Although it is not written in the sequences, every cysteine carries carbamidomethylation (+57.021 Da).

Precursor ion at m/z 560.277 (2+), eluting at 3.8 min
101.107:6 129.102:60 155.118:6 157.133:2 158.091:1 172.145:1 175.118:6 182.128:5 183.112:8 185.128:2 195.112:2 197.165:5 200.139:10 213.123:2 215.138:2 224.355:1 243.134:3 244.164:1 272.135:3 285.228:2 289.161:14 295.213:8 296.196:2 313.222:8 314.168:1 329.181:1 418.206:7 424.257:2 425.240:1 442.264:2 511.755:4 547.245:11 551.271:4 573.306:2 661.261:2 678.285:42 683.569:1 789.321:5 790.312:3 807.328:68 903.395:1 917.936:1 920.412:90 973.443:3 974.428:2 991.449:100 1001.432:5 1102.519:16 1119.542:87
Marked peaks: 101.11 a1, 157.13 internal AI-CO, 158.09 y1-NH3, 172.15 a2, 175.12 y1, 182.13 b2-H2O, 183.11 b2-NH3, 185.13 internal AI, 200.14 b2, 213.12 b4-NH3^2+, 215.14 internal IE-CO, 243.13 internal IE, 272.14 y2-NH3, 285.23 a3, 289.16 y2, 295.21 b3-H2O, 296.20 b3-NH3, 313.22 b3, 314.17 internal AIE, 418.21 y3, 424.26 b4-H2O, 425.24 b4-NH3, 442.26 b4, 547.25 y4, 551.27 precursor-H2O^2+, 573.31 b5, 661.26 y5-NH3, 678.29 y5, 789.32 y6-H2O, 807.33 y6, 920.41 y7, 973.44 y8-H2O, 974.43 y8-NH3, 991.45 y8, 1119.54 precursor
Peptide call: KAIEMEENR
Probability: 0.99
Matched intensity: 83%; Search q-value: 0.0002; Observed mass: 1118.539 Da; Order not fixed by the main ion series: none

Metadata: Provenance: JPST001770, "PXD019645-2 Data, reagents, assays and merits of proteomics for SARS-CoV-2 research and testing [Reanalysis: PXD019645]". The digestion used trypsin. Acquisition instrument: Orbitrap Fusion Lumos.